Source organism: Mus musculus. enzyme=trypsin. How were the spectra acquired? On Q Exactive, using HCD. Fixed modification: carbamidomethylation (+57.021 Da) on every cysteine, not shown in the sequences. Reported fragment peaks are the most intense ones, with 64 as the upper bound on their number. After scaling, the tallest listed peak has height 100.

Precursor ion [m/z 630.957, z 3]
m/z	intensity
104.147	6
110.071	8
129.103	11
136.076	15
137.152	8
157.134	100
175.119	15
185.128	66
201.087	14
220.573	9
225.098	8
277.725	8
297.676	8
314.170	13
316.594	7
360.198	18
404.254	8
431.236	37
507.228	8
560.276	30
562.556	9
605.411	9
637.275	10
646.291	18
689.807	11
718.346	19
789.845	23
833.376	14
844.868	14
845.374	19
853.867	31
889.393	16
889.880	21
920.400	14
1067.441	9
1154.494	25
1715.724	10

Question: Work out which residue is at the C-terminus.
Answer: It is arginine (R).

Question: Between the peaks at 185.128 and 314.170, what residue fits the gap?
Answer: With a residue mass of 129.043, glutamate (E) matches the gap of 129.042.

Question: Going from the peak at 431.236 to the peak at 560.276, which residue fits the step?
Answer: The observed gap, 129.040, agrees with the residue mass of glutamate (E), 129.043.

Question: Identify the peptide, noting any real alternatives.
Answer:
1) LAEAQSHSFSDSAEAGQR [confident, 99%]

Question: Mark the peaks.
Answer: y1 +R at 175.119; y3 +GQ at 360.198; y4 +A at 431.236; y5 +E at 560.276; y7 +SA at 718.346; y8 +D at 833.376; y9 +S at 920.400; y11 +SF at 1154.494; y12^2 +H at 646.291; y13^2 +S at 689.807; y16^2 +EAQ at 853.867; y17^2 +A at 889.393; b2 +LA at 185.128; b3 +E at 314.170; y12-H2O^2 at 637.275; y16-H2O^2 at 844.868; y16-NH3^2 at 845.374; a2 at 157.134; int(AE) at 201.087; int(SH) at 225.098; imm(H) at 110.071

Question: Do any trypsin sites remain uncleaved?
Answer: No, none.